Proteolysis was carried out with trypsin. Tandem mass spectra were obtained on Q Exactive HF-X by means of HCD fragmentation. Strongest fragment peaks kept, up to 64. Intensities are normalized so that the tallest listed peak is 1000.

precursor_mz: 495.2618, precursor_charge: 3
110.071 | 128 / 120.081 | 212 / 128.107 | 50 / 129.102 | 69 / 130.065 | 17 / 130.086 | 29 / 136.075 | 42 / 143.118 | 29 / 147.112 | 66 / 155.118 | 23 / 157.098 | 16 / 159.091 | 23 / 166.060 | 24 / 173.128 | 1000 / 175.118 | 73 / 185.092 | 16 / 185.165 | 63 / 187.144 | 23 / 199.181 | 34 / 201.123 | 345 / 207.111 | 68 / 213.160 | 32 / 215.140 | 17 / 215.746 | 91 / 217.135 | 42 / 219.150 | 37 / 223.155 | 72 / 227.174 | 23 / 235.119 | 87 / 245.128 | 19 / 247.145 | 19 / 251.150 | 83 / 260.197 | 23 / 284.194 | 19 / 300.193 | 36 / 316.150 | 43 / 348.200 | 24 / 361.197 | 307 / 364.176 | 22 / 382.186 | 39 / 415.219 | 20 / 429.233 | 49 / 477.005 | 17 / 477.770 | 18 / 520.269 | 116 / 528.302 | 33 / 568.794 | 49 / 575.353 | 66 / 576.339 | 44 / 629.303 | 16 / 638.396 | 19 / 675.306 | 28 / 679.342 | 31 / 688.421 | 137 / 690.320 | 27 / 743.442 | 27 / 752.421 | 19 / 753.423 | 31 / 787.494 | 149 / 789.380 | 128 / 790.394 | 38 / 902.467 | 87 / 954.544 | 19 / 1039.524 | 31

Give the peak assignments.
175.118 [y_1 +R] | 361.197 [y_2 +W] | 690.320 [y_5 +DVD] | 789.380 [y_6 +V] | 902.467 [y_7 +I] | 1039.524 [y_8 +H] | 520.269 [y_8 2+] | 568.794 [y_9 2+ +P] | 201.123 [b_2 +TV] | 348.200 [b_6 2+] | 173.128 [a_2] | 185.165 [IV-CO internal] | 213.160 [IV internal] | 217.135 [FP-CO internal] | 219.150 [VF-CO internal] | 223.155 [HI-CO internal] | 235.119 [PH internal] | 245.128 [FP internal] | 247.145 [VF internal] | 251.150 [HI internal] | 382.186 [FPH internal] | 110.071 [H immonium] | 120.081 [F immonium] | 159.091 [W immonium]

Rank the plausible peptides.
TVFPHIVDVDWR
Match confidence: secure